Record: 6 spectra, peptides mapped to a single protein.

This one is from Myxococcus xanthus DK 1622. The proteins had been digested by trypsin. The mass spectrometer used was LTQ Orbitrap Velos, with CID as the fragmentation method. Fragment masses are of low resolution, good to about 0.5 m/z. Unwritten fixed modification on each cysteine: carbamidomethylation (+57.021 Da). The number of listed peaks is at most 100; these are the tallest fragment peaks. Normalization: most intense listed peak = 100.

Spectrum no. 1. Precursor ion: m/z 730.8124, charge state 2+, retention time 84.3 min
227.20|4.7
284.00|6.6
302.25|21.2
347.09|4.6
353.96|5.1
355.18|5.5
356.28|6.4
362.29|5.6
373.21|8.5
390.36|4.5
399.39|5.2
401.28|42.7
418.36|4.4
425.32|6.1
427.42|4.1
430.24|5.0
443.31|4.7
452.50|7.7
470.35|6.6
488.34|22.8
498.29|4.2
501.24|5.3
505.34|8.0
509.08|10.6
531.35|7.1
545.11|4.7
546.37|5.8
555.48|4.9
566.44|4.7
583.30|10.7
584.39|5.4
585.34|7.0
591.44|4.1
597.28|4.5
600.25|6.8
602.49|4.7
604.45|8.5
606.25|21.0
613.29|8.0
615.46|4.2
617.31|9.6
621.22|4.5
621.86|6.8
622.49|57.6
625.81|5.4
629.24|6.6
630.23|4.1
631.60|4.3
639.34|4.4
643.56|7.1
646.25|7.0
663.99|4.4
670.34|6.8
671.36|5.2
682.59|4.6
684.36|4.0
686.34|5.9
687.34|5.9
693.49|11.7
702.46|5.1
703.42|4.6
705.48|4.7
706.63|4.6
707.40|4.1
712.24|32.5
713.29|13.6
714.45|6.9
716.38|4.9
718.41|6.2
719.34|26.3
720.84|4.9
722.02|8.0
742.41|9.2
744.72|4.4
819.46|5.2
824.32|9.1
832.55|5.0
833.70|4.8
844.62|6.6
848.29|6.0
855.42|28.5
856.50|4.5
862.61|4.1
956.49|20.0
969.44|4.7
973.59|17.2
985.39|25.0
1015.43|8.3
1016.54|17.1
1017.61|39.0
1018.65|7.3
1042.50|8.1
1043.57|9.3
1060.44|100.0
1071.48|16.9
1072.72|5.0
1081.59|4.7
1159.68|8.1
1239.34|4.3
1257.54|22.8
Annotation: y3 +WQG 390.36 | y4 +D 505.34 | y5 +T 606.25 | y6 +L 719.34 | y9 +PDE 1060.44 | y10 +V 1159.68 | b3 +DGE 302.25 | b4 +V 401.28 | b5 +P 498.29 | b6 +D 613.29 | b7 +E 742.41 | b8 +L 855.42 | b9 +T 956.49 | b10 +D 1071.48 | b11 +W 1257.54 | y9-H2O 1042.50 | a5 470.35 | a4 or y3-NH3 373.21 | p-H2O^2+ 722.02 | b8 iso1 856.50
Possible sequences:
* DGEVPDELTDWQG | 99%

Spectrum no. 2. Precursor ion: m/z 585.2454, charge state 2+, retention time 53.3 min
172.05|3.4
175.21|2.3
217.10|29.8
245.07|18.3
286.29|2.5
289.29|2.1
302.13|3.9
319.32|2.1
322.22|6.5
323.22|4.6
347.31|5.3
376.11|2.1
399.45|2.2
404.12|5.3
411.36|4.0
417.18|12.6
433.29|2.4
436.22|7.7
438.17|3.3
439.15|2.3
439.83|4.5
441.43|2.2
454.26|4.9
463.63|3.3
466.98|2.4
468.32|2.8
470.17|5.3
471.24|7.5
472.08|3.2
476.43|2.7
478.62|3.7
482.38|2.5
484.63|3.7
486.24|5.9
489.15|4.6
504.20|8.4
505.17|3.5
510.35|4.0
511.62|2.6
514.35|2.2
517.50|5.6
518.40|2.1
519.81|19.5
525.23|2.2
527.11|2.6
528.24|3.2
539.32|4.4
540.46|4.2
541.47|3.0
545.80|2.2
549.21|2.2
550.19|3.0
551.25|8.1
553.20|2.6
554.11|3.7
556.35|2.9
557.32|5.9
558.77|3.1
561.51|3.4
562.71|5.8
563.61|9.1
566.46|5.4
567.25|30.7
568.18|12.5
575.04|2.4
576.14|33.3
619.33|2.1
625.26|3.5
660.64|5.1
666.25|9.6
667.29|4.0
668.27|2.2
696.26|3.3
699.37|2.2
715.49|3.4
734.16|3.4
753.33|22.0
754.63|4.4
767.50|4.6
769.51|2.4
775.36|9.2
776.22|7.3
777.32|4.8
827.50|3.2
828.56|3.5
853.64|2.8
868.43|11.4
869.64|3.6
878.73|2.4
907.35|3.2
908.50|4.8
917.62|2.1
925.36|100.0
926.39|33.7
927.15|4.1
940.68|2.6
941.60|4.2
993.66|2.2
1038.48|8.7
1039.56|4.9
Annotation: y1 +R 175.21 | y3 +FN 436.22 | y4 +D 551.25 | y5 +D 666.25 | y6 +S 753.33 | y7 +D 868.43 | y8 +G 925.36 | y9 +L 1038.48 | y9^2+ 519.81 | b2 +ML 245.07 | b3 +G 302.13 | b4 +D 417.18 | b5 +S 504.20 | b6 +D 619.33 | b7 +D 734.16 | y8-H2O 907.35 | b5-H2O 486.24 | a2 217.10 | p-H2O^2+ 576.14 | b5 iso1 505.17 | y5 iso1 667.29 | y8 iso1 926.39 | y9 iso1 1039.56
Possible sequences:
* MLGDSDDFNR | 99%

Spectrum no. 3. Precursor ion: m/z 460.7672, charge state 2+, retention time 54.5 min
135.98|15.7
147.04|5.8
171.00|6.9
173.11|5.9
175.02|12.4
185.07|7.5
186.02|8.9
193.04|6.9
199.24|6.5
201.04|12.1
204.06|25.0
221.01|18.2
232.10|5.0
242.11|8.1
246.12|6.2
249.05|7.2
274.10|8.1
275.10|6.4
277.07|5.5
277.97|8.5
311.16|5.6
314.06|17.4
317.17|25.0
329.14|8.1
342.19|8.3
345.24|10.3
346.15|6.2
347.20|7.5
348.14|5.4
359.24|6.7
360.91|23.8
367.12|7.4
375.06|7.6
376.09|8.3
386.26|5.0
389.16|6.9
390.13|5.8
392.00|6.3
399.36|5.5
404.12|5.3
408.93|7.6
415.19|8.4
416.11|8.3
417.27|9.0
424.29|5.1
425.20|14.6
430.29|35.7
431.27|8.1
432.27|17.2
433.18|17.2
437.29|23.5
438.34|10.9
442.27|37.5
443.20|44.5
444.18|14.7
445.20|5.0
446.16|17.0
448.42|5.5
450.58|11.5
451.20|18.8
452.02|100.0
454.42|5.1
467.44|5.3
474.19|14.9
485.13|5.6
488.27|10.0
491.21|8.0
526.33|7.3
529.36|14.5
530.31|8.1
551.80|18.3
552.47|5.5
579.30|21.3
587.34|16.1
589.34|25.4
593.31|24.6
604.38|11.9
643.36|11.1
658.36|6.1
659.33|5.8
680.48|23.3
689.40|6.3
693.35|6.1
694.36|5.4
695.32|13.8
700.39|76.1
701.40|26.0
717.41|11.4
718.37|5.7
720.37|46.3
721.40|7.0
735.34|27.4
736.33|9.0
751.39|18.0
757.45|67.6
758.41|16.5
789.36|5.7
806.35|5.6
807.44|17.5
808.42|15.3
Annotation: y1 +K 147.04 | y2 +G 204.06 | y3 +L 317.17 | y4 +L 430.29 | y5 +V 529.36 | y6 +N 643.36 | y7 +G 700.39 | y8 +G 757.45 | b2 +YG 221.01 | b3 +G 277.97 | b5 +NV 491.21 | b7 +LL 717.41 | b4-NH3 375.06 | b5-NH3 474.19 | a2 193.04 | a7 689.40 | p-H2O^2+ 452.02 | y4 iso1 431.27 | y7 iso1 701.40 | b7 iso1 718.37 | y8 iso1 758.41
Possible sequences:
* YGGNVLLGK | 99%

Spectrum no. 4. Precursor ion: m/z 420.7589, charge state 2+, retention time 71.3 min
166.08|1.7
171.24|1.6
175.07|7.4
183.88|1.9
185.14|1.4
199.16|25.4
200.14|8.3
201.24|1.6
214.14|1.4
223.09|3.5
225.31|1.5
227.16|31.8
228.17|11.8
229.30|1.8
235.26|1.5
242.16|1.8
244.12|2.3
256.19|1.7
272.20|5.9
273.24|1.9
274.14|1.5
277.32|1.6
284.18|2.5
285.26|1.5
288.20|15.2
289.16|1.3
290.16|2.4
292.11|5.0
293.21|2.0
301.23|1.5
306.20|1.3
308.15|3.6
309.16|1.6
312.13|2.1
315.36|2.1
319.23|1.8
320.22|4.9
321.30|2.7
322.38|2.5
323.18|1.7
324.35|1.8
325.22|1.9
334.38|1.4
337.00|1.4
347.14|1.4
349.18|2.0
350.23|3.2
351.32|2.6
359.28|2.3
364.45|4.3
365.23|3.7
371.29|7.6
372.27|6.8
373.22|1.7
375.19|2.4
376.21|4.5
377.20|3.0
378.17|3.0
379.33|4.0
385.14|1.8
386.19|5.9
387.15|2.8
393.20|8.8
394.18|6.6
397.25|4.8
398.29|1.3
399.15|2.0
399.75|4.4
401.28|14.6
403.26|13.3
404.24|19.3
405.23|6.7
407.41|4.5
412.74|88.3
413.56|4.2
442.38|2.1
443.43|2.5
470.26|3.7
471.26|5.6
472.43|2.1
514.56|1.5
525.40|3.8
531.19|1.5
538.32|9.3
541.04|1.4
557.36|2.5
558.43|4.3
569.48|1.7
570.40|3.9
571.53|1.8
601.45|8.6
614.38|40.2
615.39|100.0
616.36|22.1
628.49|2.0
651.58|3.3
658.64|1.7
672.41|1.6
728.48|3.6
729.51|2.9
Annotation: y1 +R 175.07 | y2 +P 272.20 | y3 +V 371.29 | y4 +W 557.36 | y5 +G 614.38 | b2 +LL 227.16 | b3 +G 284.18 | b4 +W 470.26 | a2 199.16 | p-NH3^2+ 412.74
Possible sequences:
* LLGWVPR | 98%

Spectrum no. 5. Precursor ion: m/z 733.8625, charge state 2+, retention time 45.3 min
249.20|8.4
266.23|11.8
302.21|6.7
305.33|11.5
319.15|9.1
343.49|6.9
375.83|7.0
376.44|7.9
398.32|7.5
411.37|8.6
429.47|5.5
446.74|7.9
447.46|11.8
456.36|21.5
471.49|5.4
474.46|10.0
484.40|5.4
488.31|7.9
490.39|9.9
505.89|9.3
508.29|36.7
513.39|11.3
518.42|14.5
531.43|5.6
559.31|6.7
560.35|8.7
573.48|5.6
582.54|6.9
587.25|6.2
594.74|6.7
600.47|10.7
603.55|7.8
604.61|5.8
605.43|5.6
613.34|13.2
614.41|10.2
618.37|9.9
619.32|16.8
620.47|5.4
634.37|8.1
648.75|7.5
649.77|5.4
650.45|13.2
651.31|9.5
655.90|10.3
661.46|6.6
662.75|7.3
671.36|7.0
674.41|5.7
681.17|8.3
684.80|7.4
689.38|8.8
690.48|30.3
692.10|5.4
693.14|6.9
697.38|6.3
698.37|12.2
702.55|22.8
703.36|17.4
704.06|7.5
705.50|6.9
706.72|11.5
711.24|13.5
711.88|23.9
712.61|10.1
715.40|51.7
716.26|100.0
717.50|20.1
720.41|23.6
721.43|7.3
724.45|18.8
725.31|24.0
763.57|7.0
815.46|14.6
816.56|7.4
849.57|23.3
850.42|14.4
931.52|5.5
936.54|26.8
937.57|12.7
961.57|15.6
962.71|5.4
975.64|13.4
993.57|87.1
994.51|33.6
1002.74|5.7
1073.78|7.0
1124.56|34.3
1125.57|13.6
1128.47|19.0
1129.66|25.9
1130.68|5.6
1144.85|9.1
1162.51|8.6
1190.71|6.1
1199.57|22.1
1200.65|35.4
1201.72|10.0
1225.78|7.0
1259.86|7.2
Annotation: y3 +TGK 305.33 | y5 +AA 447.46 | y6 +A 518.42 | y7 +T 619.32 | y8 +T 720.41 | y9 +E 849.57 | y10 +S 936.54 | y11 +G 993.57 | y12 +M 1124.56 | y13 +T 1225.78 | y13^2+ 613.34 | b6 531.43 | b7 +S 618.37 | b13 1162.51 | b5-H2O 456.36 | b6-H2O 513.39 | b10-H2O 931.52 | y7 iso1 620.47 | y8 iso1 721.43 | y9 iso1 850.42 | y10 iso1 937.57 | y11 iso1 994.51 | y12 iso1 1125.57
Possible sequences:
* LGATMGSETTAAATGK | 99%

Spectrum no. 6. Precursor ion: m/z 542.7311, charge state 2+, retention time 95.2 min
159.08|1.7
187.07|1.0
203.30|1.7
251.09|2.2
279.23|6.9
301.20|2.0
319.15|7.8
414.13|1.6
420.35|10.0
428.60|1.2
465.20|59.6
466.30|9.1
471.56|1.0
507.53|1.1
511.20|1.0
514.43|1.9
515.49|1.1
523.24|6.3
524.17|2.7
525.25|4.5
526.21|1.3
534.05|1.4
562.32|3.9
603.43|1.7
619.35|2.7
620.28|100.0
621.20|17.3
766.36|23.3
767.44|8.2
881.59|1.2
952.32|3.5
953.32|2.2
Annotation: y3 +GEN 319.15 | y5 +GF 523.24 | y6 +P 620.28 | b2 +FM 279.23 | b3 +W 465.20 | b4 +P 562.32 | b5 +G 619.35 | b6 +F 766.36 | b8 +GE 952.32 | a2 251.09 | imm(W) 159.08 | y5 iso1 524.17 | y6 iso1 621.20 | b6 iso1 767.44 | b8 iso1 953.32
Possible sequences:
* FMWPGFGEN | 99%

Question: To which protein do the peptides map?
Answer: Phosphoenolpyruvate carboxykinase [GTP] (pckG, Q1DCV2).

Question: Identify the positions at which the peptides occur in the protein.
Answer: MLGDSDDFNR (170-179), YGGNVLLGK (210-218), DGEVPDELTDWQG (351-363), LGATMGSETTAAATGK (431-446), FMWPGFGEN (499-507), LLGWVPR (528-534).

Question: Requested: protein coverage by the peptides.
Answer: The covered part amounts to 64 of 597 residues (11%).